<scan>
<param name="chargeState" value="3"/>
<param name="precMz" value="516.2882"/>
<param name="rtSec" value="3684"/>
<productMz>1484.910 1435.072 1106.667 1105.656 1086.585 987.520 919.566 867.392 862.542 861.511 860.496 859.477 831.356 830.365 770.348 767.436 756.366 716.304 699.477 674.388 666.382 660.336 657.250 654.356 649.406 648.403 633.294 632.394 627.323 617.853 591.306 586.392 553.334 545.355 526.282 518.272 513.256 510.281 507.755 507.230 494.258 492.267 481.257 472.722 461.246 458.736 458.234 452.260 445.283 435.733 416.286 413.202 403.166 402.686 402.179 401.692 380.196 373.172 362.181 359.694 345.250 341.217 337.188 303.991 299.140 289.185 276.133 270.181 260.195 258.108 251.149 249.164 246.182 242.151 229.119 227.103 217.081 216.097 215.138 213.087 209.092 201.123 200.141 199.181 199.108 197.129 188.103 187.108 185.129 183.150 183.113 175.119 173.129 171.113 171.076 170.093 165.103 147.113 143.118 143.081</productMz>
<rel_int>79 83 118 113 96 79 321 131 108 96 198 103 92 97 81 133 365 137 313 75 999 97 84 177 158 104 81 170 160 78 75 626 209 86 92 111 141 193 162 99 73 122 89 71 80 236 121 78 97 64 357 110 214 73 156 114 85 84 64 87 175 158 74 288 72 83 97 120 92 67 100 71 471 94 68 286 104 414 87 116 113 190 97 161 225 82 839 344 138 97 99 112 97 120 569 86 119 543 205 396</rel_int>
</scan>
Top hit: NTPEK[Carboxymethyl]GYLAVAVVK (prob. 75%)
Neutral mass: 1545.843 Da
Peaks accounted for:
m/z 147.113: y1
m/z 246.182: y2
m/z 345.250: y3
m/z 173.129: y3^2+
m/z 416.286: y4
m/z 586.392: y6
m/z 699.477: y7
m/z 862.542: y8
m/z 919.566: y9
m/z 1105.656: y10
m/z 553.334: y10^2+
m/z 617.853: y11^2+
m/z 666.382: y12^2+
m/z 216.097: b2
m/z 830.365: b7-18
m/z 831.356: b7-17
m/z 472.722: b8-17^2+
m/z 507.755: b9-18^2+
m/z 188.103: a2
m/z 510.281: prec-18^3+
m/z 242.151: internal AVA
m/z 270.181: internal VAV
m/z 341.217: internal AVAV
m/z 373.172: internal EK[Carboxymethyl]G
m/z 413.202: internal PEK[Carboxymethyl]
m/z 1106.667: y10 isotope

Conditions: The sample under study is from Bos taurus. Sample conditions: material: testes parenchyma. Proteolysis was carried out with trypsin. Acquired on Q Exactive with HCD.